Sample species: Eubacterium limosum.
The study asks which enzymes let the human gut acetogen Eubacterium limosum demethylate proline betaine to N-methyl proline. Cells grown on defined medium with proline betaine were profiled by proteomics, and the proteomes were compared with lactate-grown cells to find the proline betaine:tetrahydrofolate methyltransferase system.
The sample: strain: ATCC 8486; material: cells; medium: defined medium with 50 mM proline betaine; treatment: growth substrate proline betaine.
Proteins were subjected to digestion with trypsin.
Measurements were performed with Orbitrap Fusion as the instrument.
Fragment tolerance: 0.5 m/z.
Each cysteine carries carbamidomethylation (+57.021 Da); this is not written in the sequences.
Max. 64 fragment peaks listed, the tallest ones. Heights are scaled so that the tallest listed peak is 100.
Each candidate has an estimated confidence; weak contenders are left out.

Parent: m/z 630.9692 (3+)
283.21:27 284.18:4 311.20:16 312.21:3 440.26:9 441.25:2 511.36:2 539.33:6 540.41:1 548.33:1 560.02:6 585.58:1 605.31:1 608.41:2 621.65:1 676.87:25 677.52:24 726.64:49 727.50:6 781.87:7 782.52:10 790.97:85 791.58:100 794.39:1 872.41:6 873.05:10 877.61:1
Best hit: FYEVSFPVQMDDGTKK
Estimated confidence: 0.99
Modified residues: none
Chemical formula: C86H127N19O27S
Explained intensity: 62%
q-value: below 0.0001
Precursor neutral mass: 1889.886 Da
Order taken from the database: S5-F6, P7-Q9, M10-D11, D12-K15
Fragment matches:
790.97  y14++
726.64  y13++
283.21  a2
676.87  y12++
311.20  b2
873.05  b15++
440.26  b3
781.87  y14-H2O++
872.41  y15++
539.33  b4
560.02  y10++
441.25  b3 isotope
608.41  b5-H2O
548.33  y5
540.41  b4 isotope
794.39  y7